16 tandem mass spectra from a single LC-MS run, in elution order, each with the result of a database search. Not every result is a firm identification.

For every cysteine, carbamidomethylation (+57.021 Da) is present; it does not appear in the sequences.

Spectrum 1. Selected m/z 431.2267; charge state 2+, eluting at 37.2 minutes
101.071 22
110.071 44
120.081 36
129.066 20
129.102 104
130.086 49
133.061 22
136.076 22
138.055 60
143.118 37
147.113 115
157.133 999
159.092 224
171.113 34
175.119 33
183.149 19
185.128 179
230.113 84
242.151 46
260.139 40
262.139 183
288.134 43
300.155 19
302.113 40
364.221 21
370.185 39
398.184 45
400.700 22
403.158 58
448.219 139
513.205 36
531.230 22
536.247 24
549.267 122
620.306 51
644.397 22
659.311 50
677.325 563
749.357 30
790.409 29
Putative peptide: ALGATWDK
Conf.: 0.99
Ion assignments: 101.071: int GA-CO, 129.066: int GA, 129.102: y1-H2O, 130.086: y1-NH3, 143.118: int LG-CO, 147.113: y1, 157.133: a2, 159.092: imm W, 171.113: int LG, 185.128: b2, 230.113: int GAT, 242.151: b3, 260.139: int TW-CO, 262.139: y2, 288.134: int TW, 302.113: int WD, 403.158: int TWD, 448.219: y3, 549.267: y4, 620.306: y5, 659.311: y6-H2O, 677.325: y6, 790.409: y7

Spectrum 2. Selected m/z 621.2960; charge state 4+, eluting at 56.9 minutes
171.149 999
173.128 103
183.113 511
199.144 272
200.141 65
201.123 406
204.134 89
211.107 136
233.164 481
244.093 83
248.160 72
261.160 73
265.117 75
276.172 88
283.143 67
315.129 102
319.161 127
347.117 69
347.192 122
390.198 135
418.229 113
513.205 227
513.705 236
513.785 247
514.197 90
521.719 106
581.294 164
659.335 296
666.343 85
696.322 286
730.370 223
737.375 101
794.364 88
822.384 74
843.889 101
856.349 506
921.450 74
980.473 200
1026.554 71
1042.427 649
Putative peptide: EVEYFKVDDESDPAKAPENATK
Conf.: 0.90
Ion assignments: 201.123: a2, 211.107: b2-H2O, 248.160: y2, 315.129: int ENA, 513.785: y10(2+), 659.335: y6, 730.370: y7, 794.364: y15(2+), 843.889: y16(2+), 1026.554: y10
Probable co-eluting peptide: VVWCDYAAEK (2+), giving 199.144: b2, 347.192: y3, 418.229: y4, 581.294: y5, 696.322: y6, 856.349: y7, 1042.427: y8

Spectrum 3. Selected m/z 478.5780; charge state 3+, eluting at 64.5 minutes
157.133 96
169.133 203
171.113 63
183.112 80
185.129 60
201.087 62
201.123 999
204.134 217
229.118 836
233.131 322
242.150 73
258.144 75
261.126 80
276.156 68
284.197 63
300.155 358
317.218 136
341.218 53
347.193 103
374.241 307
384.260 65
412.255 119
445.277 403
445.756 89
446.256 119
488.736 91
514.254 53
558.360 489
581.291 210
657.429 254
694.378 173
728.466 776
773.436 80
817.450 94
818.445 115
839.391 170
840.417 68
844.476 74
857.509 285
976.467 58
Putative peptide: LGVSTHGYAEMLR
Conf.: 0.90
Ion assignments: 171.113: b2, 488.736: y8(2+), 839.391: y7, 976.467: y8
Probable co-eluting peptide: VEAVLAGLGK (2+), giving 204.134: y2, 229.118: b2, 300.155: b3, 317.218: y3, 374.241: y4, 445.277: y5, 558.360: y6, 657.429: y7, 728.466: y8, 857.509: y9

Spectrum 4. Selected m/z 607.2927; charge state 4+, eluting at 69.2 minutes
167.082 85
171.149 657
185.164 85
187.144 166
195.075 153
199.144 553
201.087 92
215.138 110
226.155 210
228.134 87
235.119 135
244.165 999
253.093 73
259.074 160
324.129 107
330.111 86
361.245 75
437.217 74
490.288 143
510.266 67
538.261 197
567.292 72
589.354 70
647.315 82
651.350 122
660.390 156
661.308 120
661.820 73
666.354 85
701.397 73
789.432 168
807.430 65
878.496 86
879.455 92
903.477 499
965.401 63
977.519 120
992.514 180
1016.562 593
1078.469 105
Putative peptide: QM(+15.99)AEQGAEPHPEKPAELAAFMK
Conf.: 0.60
Ion assignments: 259.074: b2-NH3, 330.111: b3-NH3, 567.292: y5, 666.354: y12(2+), 977.519: y9
Probable co-eluting peptide: VVINEAVELTK (2+), giving 199.144: b2, 361.245: y3, 490.288: y4, 589.354: y5, 660.390: y6, 789.432: y7, 903.477: y8, 1016.562: y9

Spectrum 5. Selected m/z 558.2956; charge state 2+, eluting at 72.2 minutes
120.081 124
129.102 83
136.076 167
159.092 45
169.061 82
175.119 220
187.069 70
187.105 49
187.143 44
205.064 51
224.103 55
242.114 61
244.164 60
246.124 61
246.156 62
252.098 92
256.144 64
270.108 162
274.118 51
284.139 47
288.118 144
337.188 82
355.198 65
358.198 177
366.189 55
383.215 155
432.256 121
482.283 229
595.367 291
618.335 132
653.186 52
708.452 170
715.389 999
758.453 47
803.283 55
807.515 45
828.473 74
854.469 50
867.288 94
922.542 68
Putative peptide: EGTLPWTGVR
Conf.: 0.99
Ion assignments: 159.092: imm W, 169.061: b2-H2O, 175.119: y1, 187.069: b2, 256.144: int PW-CO, 270.108: b3-H2O, 284.139: int PW, 288.118: b3, 358.198: y6(2+), 432.256: y4, 618.335: y5, 715.389: y6, 828.473: y7

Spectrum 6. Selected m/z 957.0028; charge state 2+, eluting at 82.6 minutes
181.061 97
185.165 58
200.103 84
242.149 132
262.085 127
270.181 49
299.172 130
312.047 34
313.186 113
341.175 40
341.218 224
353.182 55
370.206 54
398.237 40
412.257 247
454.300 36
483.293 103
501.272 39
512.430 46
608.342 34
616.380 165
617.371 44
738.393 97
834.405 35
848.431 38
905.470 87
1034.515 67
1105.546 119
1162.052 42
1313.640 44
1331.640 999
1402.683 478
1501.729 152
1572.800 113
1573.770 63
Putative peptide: VLQAVAPEAESSDAISLRG
Conf.: 0.90
Ion assignments: 185.165: a2, 200.103: int QA, 242.149: int LQ, 299.172: int QAV, 313.186: int LQA, 341.218: b3, 370.206: int QAVA, 412.257: b4, 616.380: y6, 905.470: y9, 1034.515: y10, 1105.546: y11, 1313.640: y13-H2O, 1331.640: y13, 1402.683: y14, 1572.800: y16

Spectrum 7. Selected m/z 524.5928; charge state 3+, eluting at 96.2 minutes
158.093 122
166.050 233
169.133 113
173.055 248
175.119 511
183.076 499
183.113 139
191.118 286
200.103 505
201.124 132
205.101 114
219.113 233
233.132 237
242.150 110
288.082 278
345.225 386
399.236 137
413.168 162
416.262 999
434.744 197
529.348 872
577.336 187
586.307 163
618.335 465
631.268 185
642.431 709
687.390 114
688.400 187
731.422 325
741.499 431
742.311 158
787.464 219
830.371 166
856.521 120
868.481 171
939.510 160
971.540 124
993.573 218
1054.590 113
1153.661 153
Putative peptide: DGDITMAHLGIWSR
Conf.: 0.99
Ion assignments: 158.093: y1-NH3, 173.055: b2, 175.119: y1, 288.082: b3, 434.744: y7(2+), 586.307: y10(2+), 618.335: y5, 731.422: y6, 868.481: y7, 939.510: y8

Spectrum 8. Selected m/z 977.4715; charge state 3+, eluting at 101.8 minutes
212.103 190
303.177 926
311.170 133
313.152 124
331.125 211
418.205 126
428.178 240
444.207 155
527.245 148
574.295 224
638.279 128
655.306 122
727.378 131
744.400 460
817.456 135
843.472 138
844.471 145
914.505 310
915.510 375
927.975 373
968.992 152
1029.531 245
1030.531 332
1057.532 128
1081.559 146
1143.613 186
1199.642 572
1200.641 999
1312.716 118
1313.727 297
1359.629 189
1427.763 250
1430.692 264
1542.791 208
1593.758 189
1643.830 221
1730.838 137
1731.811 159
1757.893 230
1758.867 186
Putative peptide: ITNDLCTPVSVHYAYDTYALANTTAR
Conf.: 0.90
Ion assignments: 311.170: b3-H2O, 444.207: b4, 817.456: y8, 1081.559: y10, 1359.629: y12, 1430.692: y13, 1593.758: y14, 1730.838: y15
Probable co-eluting peptide: VPNTDNLGLDAVGLGVDQR (2+), giving 303.177: y2, 418.205: y3, 527.245: b5, 574.295: y5, 744.400: y7, 843.472: y8, 914.505: y9, 1029.531: y10, 1199.642: y12, 1312.716: y13

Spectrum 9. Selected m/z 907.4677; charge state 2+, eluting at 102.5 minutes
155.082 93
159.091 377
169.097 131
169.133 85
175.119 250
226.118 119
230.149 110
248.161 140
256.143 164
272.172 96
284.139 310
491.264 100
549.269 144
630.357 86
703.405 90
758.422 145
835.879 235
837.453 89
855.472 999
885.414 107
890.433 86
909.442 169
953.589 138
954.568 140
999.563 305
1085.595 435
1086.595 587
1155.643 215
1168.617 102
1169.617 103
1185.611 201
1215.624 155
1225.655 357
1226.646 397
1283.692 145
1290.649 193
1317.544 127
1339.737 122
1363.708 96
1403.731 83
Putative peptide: GAPWLGM(+15.99)PVADVSTLQR
Conf.: 0.90
Ion assignments: 159.091: imm W, 175.119: y1, 226.118: b3, 703.405: y6, 1085.595: y10, 1086.595: y10 13C, 1215.624: y11-NH3, 1225.655: y12-CH4SO

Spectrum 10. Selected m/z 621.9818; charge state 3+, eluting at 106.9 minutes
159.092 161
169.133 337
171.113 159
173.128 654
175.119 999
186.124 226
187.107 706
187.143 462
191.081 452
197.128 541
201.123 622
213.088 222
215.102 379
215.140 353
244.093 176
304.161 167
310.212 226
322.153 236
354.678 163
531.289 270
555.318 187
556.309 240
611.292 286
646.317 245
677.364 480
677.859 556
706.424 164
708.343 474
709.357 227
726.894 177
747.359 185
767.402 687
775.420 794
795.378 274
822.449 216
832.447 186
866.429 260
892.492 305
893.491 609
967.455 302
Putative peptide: DVVNELQVTASPGFMTR
Conf.: 0.90
Ion assignments: 175.119: y1, 187.107: a2, 215.102: b2, 354.678: y6(2+), 611.292: y5, 708.343: y6, 795.378: y7, 866.429: y8, 967.455: y9

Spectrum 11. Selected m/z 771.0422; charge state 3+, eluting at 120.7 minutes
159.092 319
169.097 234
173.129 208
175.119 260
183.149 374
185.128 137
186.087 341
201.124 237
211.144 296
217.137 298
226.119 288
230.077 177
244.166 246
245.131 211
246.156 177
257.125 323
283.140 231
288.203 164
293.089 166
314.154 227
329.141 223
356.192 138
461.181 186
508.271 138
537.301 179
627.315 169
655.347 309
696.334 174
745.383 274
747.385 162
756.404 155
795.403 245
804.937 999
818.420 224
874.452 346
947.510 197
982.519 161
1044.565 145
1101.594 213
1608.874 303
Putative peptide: MLSIVPLMAGGGM(+15.99)YETGAGGSAPK
Conf.: 0.35
Other candidates: MLSIVPLM(+15.99)AGGGMYETGAGGSAPK, 0.25
Ion assignments, taking the likeliest candidate: 217.137: a2, 244.166: y2, 245.131: b2, 314.154: b3-H2O, 627.315: y8-NH3, 745.383: y9

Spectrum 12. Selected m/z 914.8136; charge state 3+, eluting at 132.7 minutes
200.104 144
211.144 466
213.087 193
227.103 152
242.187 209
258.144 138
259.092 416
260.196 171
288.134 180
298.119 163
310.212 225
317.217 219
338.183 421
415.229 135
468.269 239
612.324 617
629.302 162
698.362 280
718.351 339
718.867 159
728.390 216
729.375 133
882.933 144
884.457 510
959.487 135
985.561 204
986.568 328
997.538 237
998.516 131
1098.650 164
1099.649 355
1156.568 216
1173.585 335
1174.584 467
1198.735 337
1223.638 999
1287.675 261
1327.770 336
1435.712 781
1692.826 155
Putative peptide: EGLPLVTGVLAGAEPDPELSVTEHGVR
Conf.: 0.90
Ion assignments: 200.104: int AGA, 258.144: int VTG, 310.212: int PLV, 468.269: y4, 612.324: y11(2+), 698.362: y6, 718.351: y13(2+), 884.457: y8, 997.538: y9, 1223.638: y11, 1435.712: y13, 1692.826: y16

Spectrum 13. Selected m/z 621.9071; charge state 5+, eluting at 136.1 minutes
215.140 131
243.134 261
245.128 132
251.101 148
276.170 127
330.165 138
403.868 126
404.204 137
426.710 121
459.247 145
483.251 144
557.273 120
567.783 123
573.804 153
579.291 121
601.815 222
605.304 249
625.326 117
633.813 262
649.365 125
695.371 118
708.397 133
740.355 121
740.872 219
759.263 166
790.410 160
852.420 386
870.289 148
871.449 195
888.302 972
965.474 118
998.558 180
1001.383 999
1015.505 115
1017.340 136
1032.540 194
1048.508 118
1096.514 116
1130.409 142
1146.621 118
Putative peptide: GKYEALQWLMFQMGGVGPM(+15.99)LGQAHHFR
Conf.: 0.90
Ion assignments: 403.868: y10(3+), 404.204: y10(3+) 13C, 426.710: y7(2+), 459.247: y3, 483.251: y8(2+), 601.815: b10-H2O(2+), 605.304: y10(2+), 633.813: y11(2+), 740.355: y14(2+), 790.410: b7, 852.420: y7

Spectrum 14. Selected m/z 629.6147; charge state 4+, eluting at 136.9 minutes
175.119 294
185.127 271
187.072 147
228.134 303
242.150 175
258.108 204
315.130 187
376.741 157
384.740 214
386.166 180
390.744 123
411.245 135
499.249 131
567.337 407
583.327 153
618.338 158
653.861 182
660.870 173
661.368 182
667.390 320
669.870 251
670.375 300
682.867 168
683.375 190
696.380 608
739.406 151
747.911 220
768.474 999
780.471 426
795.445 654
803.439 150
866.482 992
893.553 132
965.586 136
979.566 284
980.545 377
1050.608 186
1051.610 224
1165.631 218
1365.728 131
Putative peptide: KHLTVSDAQIAAAIQSIPAIAQLR
Conf.: 0.60
Ion assignments: 175.119: y1, 315.130: int DAQ, 384.740: y7(2+), 583.327: b17(3+), 618.338: b12(2+), 653.861: b13(2+), 768.474: y7
Probable co-eluting peptide: KRPDAVIIATGSEVGLAVGAADALAVEGVHVR (5+), giving 411.245: y3, 567.337: y5, 667.390: b6, 696.380: y6, 780.471: b7, 795.445: y7, 866.482: y8, 893.553: b8, 979.566: y9, 1050.608: y10, 1165.631: y11

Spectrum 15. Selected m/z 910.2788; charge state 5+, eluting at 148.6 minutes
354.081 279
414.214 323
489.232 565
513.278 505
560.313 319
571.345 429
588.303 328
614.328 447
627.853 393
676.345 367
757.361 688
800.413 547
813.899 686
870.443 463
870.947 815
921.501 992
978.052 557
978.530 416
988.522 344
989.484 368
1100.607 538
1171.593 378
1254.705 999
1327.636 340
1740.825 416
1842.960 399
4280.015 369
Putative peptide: LHYVYPYPHVDEIIPLMNQGNVLPYLDVPLQHAHPDVLK
Conf.: 0.90
Ion assignments: 414.214: b3, 489.232: int PYLD, 513.278: b4, 571.345: y5, 588.303: int PYLDV, 627.853: y11(2+), 676.345: b5, 757.361: b12(2+), 813.899: b13(2+), 870.443: b14(2+), 870.947: b14(2+) 13C, 921.501: y16(2+), 978.052: y17(2+), 1254.705: y11

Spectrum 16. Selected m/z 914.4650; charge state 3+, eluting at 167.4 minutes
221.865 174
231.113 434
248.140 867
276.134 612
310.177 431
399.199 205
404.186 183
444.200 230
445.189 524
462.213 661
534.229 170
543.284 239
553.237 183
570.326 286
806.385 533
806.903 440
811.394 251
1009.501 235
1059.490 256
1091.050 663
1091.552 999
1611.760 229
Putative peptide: QFWVPPGFAHGFVVLSESADFLYK
Conf.: 0.90
Ion assignments: 248.140: a2, 276.134: b2, 310.177: y2, 399.199: int PPGF, 444.200: b3-H2O, 445.189: b3-NH3, 462.213: b3, 570.326: y4, 1059.490: y9, 1091.050: y20(2+), 1091.552: y20(2+) 13C

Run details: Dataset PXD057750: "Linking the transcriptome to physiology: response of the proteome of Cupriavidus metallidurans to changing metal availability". The sample was sourced from Cupriavidus metallidurans CH34. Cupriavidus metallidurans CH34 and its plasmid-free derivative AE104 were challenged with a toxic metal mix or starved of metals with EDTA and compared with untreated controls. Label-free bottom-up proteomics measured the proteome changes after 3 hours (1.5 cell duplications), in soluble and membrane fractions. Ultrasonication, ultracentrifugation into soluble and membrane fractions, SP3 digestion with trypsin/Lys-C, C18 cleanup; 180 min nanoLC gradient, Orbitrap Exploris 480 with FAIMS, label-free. The sample: medium: Tris-buffered mineral salt medium with sodium gluconate. Protease for the digest: trypsin. Instrument: Orbitrap Exploris 480, HCD.